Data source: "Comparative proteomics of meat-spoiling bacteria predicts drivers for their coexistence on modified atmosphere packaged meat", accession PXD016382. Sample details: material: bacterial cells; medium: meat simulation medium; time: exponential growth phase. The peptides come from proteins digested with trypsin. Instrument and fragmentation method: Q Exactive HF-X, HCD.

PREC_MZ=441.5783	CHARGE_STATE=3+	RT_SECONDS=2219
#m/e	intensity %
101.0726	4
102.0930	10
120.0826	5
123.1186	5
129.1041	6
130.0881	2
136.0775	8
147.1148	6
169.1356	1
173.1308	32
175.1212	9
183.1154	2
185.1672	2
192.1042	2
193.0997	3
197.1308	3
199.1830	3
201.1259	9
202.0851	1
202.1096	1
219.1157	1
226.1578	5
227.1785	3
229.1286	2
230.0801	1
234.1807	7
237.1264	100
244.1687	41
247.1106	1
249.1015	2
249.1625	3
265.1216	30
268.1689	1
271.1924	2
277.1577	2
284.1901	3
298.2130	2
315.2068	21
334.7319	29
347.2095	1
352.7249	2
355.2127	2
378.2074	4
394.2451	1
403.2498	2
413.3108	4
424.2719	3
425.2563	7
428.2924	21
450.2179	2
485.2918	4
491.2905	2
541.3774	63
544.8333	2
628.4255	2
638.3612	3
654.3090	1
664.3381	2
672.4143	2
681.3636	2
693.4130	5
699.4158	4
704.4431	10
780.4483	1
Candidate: SLLDNSPQIAHK
Match probability: 0.90
Mods: none; Molecular formula: C57H95N17O19; Calculated monoisotopic mass: 1321.6990 Da; Share of listed intensity explained: 13%; Cleavages seen: 5 of 11; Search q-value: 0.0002; Source protein: Cd(2+)-exporting ATPase (cadA, A0A7Z8CZW0); Location: 107-118; Species: Carnobacterium divergens; Order not fixed by the main ion series: S1-L2, L3-N5, P7-I9, A10-H11
Interpreted peaks: 173.13 [a2], 201.13 [b2], 129.10 [y1-H2O], 147.11 [y1], 693.41 [y6], 101.07 [imm. Q], 355.21 [y3], 130.09 [y1-NH3], 183.12 [b2-H2O], 347.21 [y6++], 780.45 [y7]